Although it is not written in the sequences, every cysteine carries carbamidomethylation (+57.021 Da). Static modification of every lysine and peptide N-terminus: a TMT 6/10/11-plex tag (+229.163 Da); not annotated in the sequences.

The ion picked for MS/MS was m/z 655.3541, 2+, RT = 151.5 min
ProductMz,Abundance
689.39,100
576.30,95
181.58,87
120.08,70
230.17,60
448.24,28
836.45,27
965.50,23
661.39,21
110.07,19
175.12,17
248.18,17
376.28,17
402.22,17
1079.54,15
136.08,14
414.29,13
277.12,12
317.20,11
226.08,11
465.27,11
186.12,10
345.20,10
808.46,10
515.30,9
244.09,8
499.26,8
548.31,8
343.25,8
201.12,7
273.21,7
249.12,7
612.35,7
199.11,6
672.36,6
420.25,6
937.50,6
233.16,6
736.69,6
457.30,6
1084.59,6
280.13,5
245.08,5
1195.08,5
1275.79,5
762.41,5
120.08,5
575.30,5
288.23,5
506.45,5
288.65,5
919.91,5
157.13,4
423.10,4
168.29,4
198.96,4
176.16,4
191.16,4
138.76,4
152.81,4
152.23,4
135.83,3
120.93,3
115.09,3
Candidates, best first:
1. SMQLFENVI | 0.98
Modified residues: only the fixed ones | Formula: C56[13C]4H97N12[15N]O17S | Monoisotopic mass: 1308.6951 Da | Mass error: -1.1 ppm | Explained intensity: 56% | Bonds covered: 7 of 8 | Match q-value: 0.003 | Order not fixed by the main ion series: V8-I9
Assigned peaks: 120.08 is Imm-F | 226.08 is int(EN-H2O) | 230.17 is intact tag | 244.09 is int(EN) | 249.12 is int(FE-CO) | 277.12 is int(FE) | 317.20 is b1+ | 420.25 is a2+ | 448.24 is b2+ | 548.31 is a3+ | 576.30 is b3+ | 661.39 is a4+ | 672.36 is b4-NH3+ | 689.39 is b4+ | 808.46 is a5+ | 836.45 is b5+ | 937.50 is a6+ | 965.50 is b6+ | 1079.54 is b7+

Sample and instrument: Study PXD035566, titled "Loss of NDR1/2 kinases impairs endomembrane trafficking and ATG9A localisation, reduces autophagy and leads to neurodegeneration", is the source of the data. The sample derives from Mus musculus. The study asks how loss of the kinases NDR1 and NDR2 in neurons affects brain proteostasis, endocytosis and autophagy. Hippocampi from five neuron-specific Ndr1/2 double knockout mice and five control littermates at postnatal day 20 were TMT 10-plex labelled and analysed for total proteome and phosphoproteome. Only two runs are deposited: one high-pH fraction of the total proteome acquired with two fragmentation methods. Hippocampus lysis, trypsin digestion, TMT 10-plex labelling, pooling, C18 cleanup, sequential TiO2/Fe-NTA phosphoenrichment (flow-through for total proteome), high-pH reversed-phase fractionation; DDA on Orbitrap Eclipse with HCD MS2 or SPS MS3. Sample conditions: strain: C57BL/6J background; material: hippocampus; time: postnatal day 20; extract: total proteome (phospho-enrichment flow-through), high-pH reversed-phase fraction; tmt mix: 5 control and 5 Ndr1/2 double knockout hippocampi; fraction: high-pH fraction 4. Enzymatic digestion was performed using trypsin. The peptide ions were fragmented by HCD; the mass spectrometer was Orbitrap Eclipse.